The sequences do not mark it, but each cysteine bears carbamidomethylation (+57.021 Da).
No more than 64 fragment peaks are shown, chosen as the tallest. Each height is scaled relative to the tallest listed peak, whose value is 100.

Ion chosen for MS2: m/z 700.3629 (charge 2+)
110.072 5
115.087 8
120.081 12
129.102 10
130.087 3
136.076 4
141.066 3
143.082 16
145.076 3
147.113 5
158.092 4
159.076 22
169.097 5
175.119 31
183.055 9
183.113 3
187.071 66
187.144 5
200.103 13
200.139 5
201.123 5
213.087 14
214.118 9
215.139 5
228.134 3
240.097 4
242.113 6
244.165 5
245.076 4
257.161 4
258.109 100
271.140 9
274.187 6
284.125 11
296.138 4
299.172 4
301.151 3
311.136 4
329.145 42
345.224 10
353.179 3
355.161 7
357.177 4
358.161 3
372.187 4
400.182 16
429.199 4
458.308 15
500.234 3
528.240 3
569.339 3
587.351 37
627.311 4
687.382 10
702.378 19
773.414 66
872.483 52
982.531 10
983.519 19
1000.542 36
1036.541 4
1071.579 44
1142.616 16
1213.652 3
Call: DAAAAQVADELAVR
Estimated confidence: firm
Competing matches: n/a
Modified residues: none
Formula: C58H98N18O22
Monoisotopic mass: 1398.7103 Da
Organism: Spodoptera frugiperda
Observed mass: 1398.711 Da
Annotated peaks: 258.109 (b3+), 187.071 (b2+), 773.414 (y7+), 872.483 (y8+), 1071.579 (y10+), 329.145 (b4+), 587.351 (y5+), 1000.542 (y9+), 175.119 (y1+), 159.076 (a2+), 983.519 (y9-NH3+), 702.378 (y6+), 1142.616 (y11+), 400.182 (b5+), 143.082 (AA internal), 458.308 (y4+), 200.103 (AQ internal), 982.531 (y9-H2O+), 345.224 (y3+), 214.118 (AAA internal), 271.140 (AAQ internal), 115.087 (AA-CO internal), 274.187 (y2+), 200.139 (QV-CO internal), 299.172 (AQV internal), 311.136 (b4-H2O+), 245.076 (DE internal), 372.187 (a5+), 257.161 (y2-NH3+), 429.199 (ADEL internal), 627.311 (b7+), 158.092 (y1-NH3+), 240.097 (b3-H2O+), 569.339 (y5-H2O+), 301.151 (a4+), 228.134 (QV internal), 1213.652 (y12+), 528.240 (b6+), 358.161 (DEL internal)

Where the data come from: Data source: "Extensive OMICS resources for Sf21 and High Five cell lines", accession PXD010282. Species in the dataset: Spodoptera frugiperda and Trichoplusia ni. Proteolysis was carried out with trypsin. Processing: isotope clusters collapsed and converted to charge 1; other peaks left as measured.